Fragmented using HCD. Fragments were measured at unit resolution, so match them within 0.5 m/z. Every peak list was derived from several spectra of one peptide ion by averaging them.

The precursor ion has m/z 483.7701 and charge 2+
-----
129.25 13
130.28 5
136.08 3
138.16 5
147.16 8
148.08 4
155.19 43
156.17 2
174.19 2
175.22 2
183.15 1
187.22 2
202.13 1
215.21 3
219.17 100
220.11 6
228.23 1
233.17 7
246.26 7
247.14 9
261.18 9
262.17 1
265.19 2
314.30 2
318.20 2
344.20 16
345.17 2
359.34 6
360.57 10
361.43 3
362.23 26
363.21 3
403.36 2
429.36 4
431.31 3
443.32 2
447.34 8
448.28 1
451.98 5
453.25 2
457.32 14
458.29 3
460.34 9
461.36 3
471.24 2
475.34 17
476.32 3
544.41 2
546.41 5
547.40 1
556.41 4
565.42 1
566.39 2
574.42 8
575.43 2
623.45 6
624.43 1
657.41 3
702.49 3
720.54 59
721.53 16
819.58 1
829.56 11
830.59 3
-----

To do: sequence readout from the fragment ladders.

Taking the precursor at m/z 483.7701 with its charge of 2+, we get a neutral mass of 965.526 Da.

y ions in order from the C-terminus, measured from water plus a proton (19.018):
y1 147.16: +128.14 = K/Q
y2 246.26: +99.10 = V
y3 359.34: +113.08 = L/I
y4 460.34: +101.00 = T
y5 623.45: +163.11 = Y
y6 720.54: +97.09 = P
Last y ion to MH+: 245.99 = a gap consistent with D + M, or F + V, or M(+15.99) + V

From the N-terminus, the b series, with one proton (1.007) as its origin:
b2 247.14: +246.13 = a gap consistent with D + M, or F + V, or M(+15.99) + V
b3 344.20: +97.06 = P

These steps get as far as [246.13]PYTLV(K/Q), leaving the gaps open. Each L may be isoleucine.

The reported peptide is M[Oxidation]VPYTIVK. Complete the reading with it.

M[Oxidation]V accounts for the 246.13 gap (calc. 246.104).
Whole peptide: calculated 965.526 Da, measured 965.526.

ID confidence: 99%
Matched peaks: 219.17 is a2+, 720.54 is y6+, 721.53 is y6+ iso1, 344.20 is b3+, 129.25 is y1-H2O+, 460.34 is y4+, 247.14 is b2+, 147.16 is y1+, 246.26 is y2+, 623.45 is y5+, 359.34 is y3+, 136.08 is Y immonium, 461.36 is y4+ iso1, 702.49 is y6-H2O+, 443.32 is y4-NH3+, 624.43 is y5+ iso1